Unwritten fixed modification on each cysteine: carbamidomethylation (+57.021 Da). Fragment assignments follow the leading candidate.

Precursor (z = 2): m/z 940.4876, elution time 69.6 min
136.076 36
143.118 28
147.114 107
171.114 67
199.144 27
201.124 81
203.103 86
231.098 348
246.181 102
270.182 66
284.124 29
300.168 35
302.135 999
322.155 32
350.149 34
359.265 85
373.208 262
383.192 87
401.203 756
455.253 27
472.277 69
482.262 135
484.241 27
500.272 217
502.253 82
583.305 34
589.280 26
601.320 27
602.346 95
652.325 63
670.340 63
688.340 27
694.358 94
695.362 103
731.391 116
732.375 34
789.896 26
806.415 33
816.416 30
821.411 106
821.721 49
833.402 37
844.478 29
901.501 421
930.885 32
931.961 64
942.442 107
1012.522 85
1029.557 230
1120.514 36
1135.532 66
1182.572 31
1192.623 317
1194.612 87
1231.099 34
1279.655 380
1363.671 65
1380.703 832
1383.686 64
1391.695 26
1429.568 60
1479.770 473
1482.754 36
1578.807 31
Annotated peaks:
m/z 147.114: y1 +K
m/z 246.181: y2 +V
m/z 359.265: y3 +I
m/z 602.346: y5 +NE
m/z 731.391: y6 +E
m/z 844.478: y7 +L
m/z 901.501: y8 +G
m/z 1029.557: y9 +Q
m/z 1192.623: y10 +Y
m/z 1279.655: y11 +S
m/z 1380.703: y12 +T
m/z 1479.770: y13 +V
m/z 231.098: b2 +TE
m/z 302.135: b3 +A
m/z 401.203: b4 +V
m/z 500.272: b5 +V
m/z 601.320: b6 +T
m/z 1363.671: y12-NH3
m/z 284.124: b3-H2O
m/z 383.192: b4-H2O
m/z 482.262: b5-H2O
m/z 583.305: b6-H2O
m/z 670.340: b7-H2O
m/z 833.402: b8-H2O
m/z 203.103: a2
m/z 373.208: a4
m/z 472.277: a5
m/z 143.118: internal-AV-CO
m/z 171.114: internal-AV
m/z 199.144: internal-VV
m/z 201.124: internal-VT
m/z 270.182: internal-AVV
m/z 136.076: immonium Y
Peptide call: TEAVVTSYQGLENEIVK [high]
Modifications: none
Chemical formula: C82H134N20O30
Error: +1.7 ppm
Bonds covered: 14 of 16
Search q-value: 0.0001

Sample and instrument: Organism of origin: Rattus norvegicus. Sample conditions: strain: Sprague-Dawley; material: primary hippocampal neurons; extract: streptavidin pull-down of biotinylated proteins. The proteins underwent trypsin digestion. The fragmentation method was HCD.